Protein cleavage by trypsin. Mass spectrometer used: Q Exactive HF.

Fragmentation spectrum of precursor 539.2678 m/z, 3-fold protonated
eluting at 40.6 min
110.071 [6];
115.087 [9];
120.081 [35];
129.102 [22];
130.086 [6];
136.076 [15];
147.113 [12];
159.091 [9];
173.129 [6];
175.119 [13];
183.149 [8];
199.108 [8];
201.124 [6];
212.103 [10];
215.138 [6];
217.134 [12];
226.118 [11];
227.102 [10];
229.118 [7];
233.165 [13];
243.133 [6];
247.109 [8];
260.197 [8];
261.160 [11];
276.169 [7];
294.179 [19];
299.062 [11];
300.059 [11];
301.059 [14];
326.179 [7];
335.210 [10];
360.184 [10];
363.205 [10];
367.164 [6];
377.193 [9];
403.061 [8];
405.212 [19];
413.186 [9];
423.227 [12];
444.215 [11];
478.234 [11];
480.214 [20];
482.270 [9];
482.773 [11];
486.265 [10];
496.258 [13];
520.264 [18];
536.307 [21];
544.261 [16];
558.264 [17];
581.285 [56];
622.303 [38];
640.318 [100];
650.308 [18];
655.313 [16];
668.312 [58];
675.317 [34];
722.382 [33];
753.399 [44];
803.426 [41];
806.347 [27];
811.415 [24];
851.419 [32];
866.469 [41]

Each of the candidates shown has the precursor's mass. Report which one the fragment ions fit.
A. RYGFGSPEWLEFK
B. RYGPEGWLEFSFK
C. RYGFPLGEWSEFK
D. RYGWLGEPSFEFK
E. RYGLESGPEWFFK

(A)
b and y ions matched to peaks: 9 for A, 3 for B, 5 for C, 4 for D and 3 for E.

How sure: 99%
Peak assignments:
640.318 → a6
668.312 → b6
581.285 → b5
120.081 → Imm-F
722.382 → y5
851.419 → y6
129.102 → y1-H2O
536.307 → y4
294.179 → y2
405.212 → y3-H2O
650.308 → b6-H2O
136.076 → Imm-Y
423.227 → y3
147.113 → y1
159.091 → Imm-W
377.193 → b3
276.169 → y2-H2O
130.086 → y1-NH3